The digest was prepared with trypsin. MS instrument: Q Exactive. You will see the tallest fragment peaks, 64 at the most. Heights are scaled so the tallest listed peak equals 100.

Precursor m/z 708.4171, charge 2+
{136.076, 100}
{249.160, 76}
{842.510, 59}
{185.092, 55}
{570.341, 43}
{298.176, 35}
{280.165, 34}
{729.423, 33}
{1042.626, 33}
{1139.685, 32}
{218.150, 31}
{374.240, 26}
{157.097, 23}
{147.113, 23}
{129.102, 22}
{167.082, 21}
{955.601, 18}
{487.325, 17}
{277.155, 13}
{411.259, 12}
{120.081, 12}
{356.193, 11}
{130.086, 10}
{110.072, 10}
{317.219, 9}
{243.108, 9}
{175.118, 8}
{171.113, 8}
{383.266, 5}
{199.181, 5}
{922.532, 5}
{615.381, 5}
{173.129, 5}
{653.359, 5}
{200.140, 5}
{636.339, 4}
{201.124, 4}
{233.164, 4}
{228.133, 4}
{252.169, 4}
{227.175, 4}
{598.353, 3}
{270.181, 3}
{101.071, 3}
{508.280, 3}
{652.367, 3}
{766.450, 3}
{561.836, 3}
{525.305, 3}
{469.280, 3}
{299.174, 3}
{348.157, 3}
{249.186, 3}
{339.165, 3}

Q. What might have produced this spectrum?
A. LYPSILNQIGVAK
Certainty: 0.99

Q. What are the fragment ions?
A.
Imm-Y	136.076
a2	249.160
y8	842.510
int PS	185.092
y11^2+	570.341
int PSI	298.176
int PSI-H2O	280.165
y7	729.423
y10	1042.626
y11	1139.685
y2	218.150
y4	374.240
int GV	157.097
y1	147.113
y1-H2O	129.102
int PS-H2O	167.082
y9	955.601
y5	487.325
b2	277.155
int PSIL	411.259
b3-H2O	356.193
y1-NH3	130.086
y3	317.219
int NQ	243.108
int IG	171.113
int IL-CO	199.181
y6	615.381
int PSILNQ	653.359
y2-H2O	200.140
y2-NH3	201.124
int LN	228.133
int IL	227.175
y6-NH3	598.353
int IGV	270.181
Imm-Q	101.071
int PSILN	525.305
int ILNQ	469.280
int QIG	299.174
int YPS	348.157

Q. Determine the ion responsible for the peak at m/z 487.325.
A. The signal at m/z 487.325 is annotated y5: the last 5 residues (IGVAK), charge 1+.

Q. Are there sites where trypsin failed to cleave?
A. No, none.